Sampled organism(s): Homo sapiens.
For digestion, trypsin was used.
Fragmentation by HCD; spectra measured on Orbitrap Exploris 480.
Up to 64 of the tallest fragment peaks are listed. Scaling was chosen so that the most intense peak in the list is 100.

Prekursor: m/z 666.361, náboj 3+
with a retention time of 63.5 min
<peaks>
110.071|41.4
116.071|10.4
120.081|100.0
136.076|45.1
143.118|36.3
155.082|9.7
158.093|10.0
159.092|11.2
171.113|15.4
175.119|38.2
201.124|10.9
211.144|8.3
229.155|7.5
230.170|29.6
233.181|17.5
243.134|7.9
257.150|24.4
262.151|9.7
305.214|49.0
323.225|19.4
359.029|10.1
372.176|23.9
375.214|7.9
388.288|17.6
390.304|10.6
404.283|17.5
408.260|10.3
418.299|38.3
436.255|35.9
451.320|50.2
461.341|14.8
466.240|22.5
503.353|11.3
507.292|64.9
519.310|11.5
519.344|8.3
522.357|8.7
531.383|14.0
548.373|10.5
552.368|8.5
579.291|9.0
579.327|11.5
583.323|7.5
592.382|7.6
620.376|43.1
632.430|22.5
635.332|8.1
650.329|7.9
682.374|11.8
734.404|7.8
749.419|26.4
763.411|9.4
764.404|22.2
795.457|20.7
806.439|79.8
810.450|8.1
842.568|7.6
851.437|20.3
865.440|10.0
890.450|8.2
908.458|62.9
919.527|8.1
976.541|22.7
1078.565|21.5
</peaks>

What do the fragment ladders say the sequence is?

For the precursor at m/z 666.361 in charge state 3+, the neutral mass is 1996.061 Da.

y series read C-terminus first; origin at water plus a proton (19.018):
y1 175.119: +156.101 = R
y2 262.151: +87.032 = S
y4 466.240: +204.089 = maybe F + G; order not shown
y5 579.327: +113.087 = L/I
y7 764.404: +185.077 = maybe A + N, or G + Q; order not shown
y8 851.437: +87.033 = S
y9 908.458: +57.021 = G
y11 1078.565: +170.107 = maybe A + V, or G + L/I; order not shown
Subtract the last y ion from the whole peptide (MH+): 918.50 = an unread stretch

Beginning at a proton (1.007), read the b ions from the N-terminus:
b1 436.255: +435.248 = M with the terminal +304.21
b2 507.292: +71.037 = A
b3 620.376: +113.084 = L/I
b4 749.419: +129.043 = E
b5 806.439: +57.020 = G
b6 919.527: +113.088 = L/I
b7 976.541: +57.014 = G

b 976.541 plus y 908.458 differs from the neutral mass plus two protons by 113.08 = L/I

From these steps alone: (tmtpro)-MALEGLGLGS<gap 185.077>L<gap 204.089>SR. Any L could be I.

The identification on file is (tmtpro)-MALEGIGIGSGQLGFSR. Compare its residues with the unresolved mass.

GQ accounts for the 185.077 gap (calc. 185.080).
GF accounts for the 204.089 gap (calc. 204.090).
Its calculated mass is 1996.074 Da, and the precursor gives 1996.061.

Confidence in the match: 0.99
Assigned peaks: y1 (175.119), y2 (262.151), y4 (466.240), y5 (579.327), y7 (764.404), y8 (851.437), y9 (908.458), y11 (1078.565), b1 (436.255), b2 (507.292), b3 (620.376), b4 (749.419), b5 (806.439), b6 (919.527), b7 (976.541), y1-NH3 (158.093), y9-H2O (890.450), a1 (408.260), a3 (592.382), internal-GI-CO (143.118), internal-GI (171.113), internal-LE (243.134), imm. F (120.081), whole tag (305.214)